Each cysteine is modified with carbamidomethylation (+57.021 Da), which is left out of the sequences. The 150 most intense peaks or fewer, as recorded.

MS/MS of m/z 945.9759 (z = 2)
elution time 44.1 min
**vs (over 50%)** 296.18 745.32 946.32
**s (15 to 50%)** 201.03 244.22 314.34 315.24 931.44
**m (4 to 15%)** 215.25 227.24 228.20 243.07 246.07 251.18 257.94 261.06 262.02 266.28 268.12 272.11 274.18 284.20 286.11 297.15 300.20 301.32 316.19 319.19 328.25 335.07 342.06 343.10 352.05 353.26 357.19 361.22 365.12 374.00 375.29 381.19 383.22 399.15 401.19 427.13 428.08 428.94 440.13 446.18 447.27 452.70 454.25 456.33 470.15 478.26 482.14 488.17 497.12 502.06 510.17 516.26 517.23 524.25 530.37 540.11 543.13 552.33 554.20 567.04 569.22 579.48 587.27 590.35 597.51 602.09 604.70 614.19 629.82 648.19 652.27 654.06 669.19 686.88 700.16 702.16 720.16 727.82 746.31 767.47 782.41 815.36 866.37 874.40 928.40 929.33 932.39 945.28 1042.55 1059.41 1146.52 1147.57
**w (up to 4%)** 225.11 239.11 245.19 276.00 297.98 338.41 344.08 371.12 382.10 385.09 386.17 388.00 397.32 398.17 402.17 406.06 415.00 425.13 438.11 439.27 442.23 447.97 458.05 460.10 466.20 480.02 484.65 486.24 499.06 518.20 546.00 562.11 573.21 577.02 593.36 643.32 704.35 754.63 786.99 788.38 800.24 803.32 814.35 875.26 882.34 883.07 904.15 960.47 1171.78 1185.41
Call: VTILCTGSQGEPMAALSR (0.99)
Elemental formula: C78H135N23O27S2; Mass error: +1.8 ppm; Matched intensity: 30%; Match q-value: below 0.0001; From protein: Ribonuclease J1 (rnjA, Q45493); Protein positions: 293-310; Taxon: Bacillus subtilis
Peak assignments: 745.32 is y7 or b7, 296.18 is b3-18, 931.44 is y9, 201.03 is b2, 446.18 is y4, 932.39 is y9 M+1, 1146.52 is y11 or b11, 375.29 is y3, 1059.41 is y10, 262.02 is y2, 427.13 is b4, 399.15 is a4, 517.23 is y5, 357.19 is y3-18, 874.40 is y8, 447.27 is y4 M+1, 569.22 is b5-18, 587.27 is b5, 648.19 is y6, 286.11 is a3, 518.20 is y5 M+1, 960.47 is b9, 814.35 is b8-18

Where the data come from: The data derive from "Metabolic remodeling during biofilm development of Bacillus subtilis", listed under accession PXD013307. The sample comes from Bacillus subtilis subsp. subtilis NCIB 3610 = ATCC 6051 = DSM 10. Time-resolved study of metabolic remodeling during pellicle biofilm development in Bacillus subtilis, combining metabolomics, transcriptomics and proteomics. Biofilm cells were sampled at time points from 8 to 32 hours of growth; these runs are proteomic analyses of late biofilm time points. Conditions of this sample: strain: NCIB 3610; material: pellicle biofilm cells; time: 32 h. The protease used was trypsin. Acquired with HCD fragmentation. MS2 resolution: low (0.5 m/z tolerance).